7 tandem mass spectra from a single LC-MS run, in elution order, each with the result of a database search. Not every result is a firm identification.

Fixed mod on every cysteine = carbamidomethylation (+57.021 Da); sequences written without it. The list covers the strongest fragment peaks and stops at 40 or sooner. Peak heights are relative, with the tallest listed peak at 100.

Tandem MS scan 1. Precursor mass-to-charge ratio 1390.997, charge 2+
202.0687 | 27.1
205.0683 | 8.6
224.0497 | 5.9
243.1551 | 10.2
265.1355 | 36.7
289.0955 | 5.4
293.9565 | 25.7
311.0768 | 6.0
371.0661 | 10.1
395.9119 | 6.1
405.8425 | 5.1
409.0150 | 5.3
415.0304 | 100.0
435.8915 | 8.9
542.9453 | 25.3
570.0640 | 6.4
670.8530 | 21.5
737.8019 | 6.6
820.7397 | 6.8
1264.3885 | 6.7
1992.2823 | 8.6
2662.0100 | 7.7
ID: no confident match
Precursor neutral mass: 2779.979 Da

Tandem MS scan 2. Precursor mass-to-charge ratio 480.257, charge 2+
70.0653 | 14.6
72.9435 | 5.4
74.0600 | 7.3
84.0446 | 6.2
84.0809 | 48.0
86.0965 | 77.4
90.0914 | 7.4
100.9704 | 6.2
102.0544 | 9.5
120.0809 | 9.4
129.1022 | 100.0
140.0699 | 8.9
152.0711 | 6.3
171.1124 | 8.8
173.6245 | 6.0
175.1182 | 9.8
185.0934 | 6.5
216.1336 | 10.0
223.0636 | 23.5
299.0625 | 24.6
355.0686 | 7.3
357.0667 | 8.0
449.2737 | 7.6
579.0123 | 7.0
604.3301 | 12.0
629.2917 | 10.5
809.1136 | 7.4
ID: not identified
Precursor neutral mass: 958.499 Da

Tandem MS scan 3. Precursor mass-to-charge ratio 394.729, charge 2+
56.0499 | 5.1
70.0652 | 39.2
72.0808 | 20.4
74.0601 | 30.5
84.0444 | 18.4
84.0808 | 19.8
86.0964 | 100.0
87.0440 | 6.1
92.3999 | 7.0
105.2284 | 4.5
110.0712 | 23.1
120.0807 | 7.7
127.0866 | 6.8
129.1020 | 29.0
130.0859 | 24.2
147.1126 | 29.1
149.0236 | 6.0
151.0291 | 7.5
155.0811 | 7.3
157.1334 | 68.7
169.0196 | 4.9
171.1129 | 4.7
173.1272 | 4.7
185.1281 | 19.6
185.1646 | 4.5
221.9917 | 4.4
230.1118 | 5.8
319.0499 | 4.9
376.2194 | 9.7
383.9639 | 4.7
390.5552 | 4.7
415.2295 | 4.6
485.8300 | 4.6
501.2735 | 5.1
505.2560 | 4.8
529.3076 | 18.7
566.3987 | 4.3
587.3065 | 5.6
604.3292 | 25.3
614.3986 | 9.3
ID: ALVETQK (tentative)
Precursor neutral mass: 787.443 Da
Interpreted peaks:
- y(1), 147.1126
- y(3), 376.2194
- y(4), 505.2560
- y(5), 604.3292
- b(2), 185.1281
- y(1)-18, 129.1020
- y(1)-17, 130.0859
- y(5)-17, 587.3065
- a(2), 157.1334
- TQ internal, 230.1118
- immonium V, 72.0808
- immonium T, 74.0601
- immonium E-18, 84.0444
- immonium K-17, 84.0808
- immonium L/I, 86.0964

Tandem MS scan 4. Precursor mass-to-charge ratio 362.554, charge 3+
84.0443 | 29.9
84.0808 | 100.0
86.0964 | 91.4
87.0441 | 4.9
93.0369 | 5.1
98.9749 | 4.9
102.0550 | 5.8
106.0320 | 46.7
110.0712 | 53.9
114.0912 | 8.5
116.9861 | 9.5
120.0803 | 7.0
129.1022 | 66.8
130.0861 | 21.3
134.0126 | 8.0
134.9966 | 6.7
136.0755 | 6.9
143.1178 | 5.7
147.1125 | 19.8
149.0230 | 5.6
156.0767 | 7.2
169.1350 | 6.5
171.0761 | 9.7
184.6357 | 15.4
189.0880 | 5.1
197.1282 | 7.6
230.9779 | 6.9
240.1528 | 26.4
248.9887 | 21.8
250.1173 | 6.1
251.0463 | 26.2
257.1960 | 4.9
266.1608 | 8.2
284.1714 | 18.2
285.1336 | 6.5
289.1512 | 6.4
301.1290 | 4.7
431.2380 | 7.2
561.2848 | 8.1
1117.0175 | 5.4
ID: KKGVELFHK (fair)
Precursor neutral mass: 1084.640 Da
Interpreted peaks:
- y(1), 147.1125
- y(2), 284.1714
- y(3), 431.2380
- b(2), 257.1960
- b(2)^2+, 129.1022
- y(1)-17, 130.0861
- y(2)-18, 266.1608
- FH internal, 285.1336
- immonium E-18, 84.0443
- immonium K-17, 84.0808
- immonium L/I, 86.0964
- immonium E, 102.0550
- immonium H, 110.0712
- immonium F, 120.0803

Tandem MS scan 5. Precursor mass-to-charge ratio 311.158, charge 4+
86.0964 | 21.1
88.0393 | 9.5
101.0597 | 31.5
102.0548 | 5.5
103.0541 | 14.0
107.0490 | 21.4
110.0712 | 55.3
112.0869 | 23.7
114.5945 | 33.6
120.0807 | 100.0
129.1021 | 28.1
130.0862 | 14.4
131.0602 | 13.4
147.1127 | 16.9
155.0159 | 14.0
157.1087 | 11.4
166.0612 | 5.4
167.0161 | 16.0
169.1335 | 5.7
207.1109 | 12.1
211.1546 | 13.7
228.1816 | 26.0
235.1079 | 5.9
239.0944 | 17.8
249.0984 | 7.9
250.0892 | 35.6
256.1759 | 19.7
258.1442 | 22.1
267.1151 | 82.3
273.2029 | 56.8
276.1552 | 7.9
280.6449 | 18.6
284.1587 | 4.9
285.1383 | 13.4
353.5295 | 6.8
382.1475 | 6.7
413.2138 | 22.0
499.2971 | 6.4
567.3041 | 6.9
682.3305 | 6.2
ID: unassigned
Precursor neutral mass: 1240.603 Da

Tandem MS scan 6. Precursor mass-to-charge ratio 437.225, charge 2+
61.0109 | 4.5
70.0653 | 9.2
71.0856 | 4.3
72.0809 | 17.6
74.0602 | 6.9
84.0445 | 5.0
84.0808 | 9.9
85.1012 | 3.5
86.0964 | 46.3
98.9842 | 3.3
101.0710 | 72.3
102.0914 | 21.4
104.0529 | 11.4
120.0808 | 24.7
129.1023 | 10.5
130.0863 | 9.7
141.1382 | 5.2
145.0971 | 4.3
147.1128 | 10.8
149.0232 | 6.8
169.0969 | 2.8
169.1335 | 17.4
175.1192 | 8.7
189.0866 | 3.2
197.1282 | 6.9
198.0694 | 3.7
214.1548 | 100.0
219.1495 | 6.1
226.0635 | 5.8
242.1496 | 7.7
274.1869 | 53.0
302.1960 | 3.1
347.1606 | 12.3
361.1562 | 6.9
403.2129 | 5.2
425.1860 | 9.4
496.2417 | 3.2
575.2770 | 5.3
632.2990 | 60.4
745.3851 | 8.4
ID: QIGEANNK (speculative); else QGIEANNK (speculative)
Two adjacent residues could be the other way round.
Precursor neutral mass: 872.435 Da
Interpreted peaks, assuming the first:
- y(1), 147.1128
- y(5), 575.2770
- y(6), 632.2990
- y(7), 745.3851
- b(2), 242.1496
- y(1)-18, 129.1023
- y(1)-17, 130.0863
- a(1), 101.0710
- a(2), 214.1548
- immonium E-18, 84.0445
- immonium K-17, 84.0808
- immonium L/I, 86.0964

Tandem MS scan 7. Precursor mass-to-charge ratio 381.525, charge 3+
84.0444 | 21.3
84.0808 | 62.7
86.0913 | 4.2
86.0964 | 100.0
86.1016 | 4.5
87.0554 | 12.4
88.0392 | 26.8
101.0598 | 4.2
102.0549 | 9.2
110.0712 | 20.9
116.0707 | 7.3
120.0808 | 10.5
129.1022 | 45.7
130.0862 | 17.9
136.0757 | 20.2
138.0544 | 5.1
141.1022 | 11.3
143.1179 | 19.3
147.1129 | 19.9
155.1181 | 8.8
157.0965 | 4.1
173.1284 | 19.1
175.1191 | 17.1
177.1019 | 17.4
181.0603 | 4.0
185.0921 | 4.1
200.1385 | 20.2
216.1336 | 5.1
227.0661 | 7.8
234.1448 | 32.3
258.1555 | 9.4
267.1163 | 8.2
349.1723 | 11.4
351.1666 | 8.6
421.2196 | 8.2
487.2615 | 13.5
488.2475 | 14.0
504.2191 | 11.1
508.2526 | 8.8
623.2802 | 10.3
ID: no peptide assigned
Precursor neutral mass: 1141.553 Da

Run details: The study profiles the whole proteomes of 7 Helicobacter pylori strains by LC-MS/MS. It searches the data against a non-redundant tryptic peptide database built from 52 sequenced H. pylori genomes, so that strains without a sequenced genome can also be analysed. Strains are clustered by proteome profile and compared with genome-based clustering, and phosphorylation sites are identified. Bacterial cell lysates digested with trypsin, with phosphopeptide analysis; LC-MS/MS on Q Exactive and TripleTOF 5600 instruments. Protease used: trypsin.